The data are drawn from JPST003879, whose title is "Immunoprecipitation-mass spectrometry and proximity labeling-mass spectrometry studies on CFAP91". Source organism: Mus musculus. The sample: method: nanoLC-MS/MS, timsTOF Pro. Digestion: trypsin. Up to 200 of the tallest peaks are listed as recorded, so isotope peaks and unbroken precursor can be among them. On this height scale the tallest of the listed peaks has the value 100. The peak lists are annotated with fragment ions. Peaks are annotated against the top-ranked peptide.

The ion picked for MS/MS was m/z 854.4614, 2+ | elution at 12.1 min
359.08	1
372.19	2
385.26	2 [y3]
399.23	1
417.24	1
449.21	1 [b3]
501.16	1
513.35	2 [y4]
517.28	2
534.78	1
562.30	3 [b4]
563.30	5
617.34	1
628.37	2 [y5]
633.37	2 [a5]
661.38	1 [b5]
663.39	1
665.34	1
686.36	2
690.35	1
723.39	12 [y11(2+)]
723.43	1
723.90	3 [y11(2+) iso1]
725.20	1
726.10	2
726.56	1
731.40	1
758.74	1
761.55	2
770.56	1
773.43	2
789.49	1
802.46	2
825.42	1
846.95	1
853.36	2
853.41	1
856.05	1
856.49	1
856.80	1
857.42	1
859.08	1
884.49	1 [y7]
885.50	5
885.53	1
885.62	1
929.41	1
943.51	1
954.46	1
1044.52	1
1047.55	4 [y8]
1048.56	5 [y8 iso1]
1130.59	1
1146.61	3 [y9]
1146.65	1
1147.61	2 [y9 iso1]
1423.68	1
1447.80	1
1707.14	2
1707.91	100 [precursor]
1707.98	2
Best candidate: YVWLVYQQDKPLR [99%]
PTMs: none
Elemental formula: C82H122N20O20
Theoretical neutral mass: 1706.9144 Da
Mass error: -3.6 ppm
Explained intensity: 71%
Bond coverage: 8 of 12
Species: Mus musculus
Neutral mass: 1706.908 Da
Residues whose order the peaks leave open: Y1-V2, P11-R13